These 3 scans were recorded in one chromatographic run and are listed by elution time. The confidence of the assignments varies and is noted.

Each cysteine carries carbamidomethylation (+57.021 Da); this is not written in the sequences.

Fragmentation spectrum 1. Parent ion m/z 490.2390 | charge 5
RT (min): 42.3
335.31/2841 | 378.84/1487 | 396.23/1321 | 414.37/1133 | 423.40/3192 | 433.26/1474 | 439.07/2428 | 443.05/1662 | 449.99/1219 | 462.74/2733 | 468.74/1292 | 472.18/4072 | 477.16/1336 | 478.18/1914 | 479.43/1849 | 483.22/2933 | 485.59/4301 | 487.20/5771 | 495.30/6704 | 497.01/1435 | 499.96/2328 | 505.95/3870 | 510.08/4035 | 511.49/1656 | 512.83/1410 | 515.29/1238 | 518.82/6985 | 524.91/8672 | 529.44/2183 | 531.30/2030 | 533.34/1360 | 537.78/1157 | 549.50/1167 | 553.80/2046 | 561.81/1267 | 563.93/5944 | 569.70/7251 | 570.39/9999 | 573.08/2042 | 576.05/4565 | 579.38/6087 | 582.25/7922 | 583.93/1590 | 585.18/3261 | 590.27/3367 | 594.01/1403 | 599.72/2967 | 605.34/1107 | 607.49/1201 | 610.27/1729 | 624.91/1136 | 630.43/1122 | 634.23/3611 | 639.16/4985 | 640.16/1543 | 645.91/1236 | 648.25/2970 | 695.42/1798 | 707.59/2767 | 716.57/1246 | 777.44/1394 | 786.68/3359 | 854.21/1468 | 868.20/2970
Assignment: EGNVRVSRELPGHTGYLSCCR [secure]
What each peak is:
mz,ion
335.31,y2
495.30,y3
582.25,y4
695.42,y5
569.70,y14+++
449.99,b8++
648.25,b12++
585.18,b16+++
716.57,b13++ or y18+++

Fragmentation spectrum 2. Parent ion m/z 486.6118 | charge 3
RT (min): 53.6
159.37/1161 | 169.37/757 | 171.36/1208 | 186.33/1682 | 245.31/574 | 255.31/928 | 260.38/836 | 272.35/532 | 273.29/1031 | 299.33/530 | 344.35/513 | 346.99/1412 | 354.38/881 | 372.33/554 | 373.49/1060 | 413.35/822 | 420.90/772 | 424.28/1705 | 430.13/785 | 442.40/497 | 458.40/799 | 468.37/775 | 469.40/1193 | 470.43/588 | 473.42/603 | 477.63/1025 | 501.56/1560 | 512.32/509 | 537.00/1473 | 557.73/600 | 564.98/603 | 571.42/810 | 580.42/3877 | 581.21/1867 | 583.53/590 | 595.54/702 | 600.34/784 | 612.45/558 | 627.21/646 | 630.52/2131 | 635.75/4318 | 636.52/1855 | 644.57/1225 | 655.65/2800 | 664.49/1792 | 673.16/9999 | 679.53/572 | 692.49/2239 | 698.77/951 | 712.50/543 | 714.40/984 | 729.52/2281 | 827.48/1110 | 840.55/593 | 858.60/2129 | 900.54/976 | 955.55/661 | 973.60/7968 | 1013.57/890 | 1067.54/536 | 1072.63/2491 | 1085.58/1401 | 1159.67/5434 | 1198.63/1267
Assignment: FKAGGGNILVATPGR [uncertain]
What each peak is:
mz,ion
501.56,y5
600.34,y6
373.49,b8++
858.60,b9
413.35,y4-NH3
840.55,b9-H2O
420.90,b9-H2O++

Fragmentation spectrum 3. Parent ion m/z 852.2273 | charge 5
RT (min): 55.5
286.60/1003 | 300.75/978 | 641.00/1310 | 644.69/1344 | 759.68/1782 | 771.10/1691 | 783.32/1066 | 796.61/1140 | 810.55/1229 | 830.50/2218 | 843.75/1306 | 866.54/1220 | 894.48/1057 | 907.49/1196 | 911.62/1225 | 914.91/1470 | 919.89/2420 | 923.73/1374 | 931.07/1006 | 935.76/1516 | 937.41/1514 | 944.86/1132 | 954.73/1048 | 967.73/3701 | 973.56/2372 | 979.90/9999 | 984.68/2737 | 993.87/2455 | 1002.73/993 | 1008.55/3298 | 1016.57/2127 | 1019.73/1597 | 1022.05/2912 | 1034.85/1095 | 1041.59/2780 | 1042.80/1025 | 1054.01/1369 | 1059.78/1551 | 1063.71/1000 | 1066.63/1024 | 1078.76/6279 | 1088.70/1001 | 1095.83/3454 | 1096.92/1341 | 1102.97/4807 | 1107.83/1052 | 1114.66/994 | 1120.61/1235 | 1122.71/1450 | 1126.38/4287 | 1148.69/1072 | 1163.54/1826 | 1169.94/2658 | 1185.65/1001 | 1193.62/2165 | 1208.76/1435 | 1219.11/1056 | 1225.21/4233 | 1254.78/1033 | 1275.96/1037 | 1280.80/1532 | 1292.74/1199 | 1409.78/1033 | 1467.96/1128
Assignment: AVDPDSPAEAAGLQPQDRIIEVNGICMEGKQHADVVSAIR [secure]
What each peak is:
mz,ion
644.69,y6
759.68,y7
830.50,y8
967.73,y9
1095.83,y10
1280.80,y12
641.00,y12++
1409.78,y13
771.10,y14++
1126.38,y31+++
1225.21,y34+++
1292.74,y36+++
1063.71,b12-H2O
1096.92,y10 isotope

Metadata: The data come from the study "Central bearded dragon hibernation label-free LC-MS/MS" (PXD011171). organism=Pogona vitticeps. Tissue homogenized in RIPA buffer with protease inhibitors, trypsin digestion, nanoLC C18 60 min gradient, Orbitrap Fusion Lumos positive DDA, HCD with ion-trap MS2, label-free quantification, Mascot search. The protein sample was treated with trypsin for digestion. The data come from Orbitrap Fusion Lumos. Fragment m/z values are accurate only to about 0.5.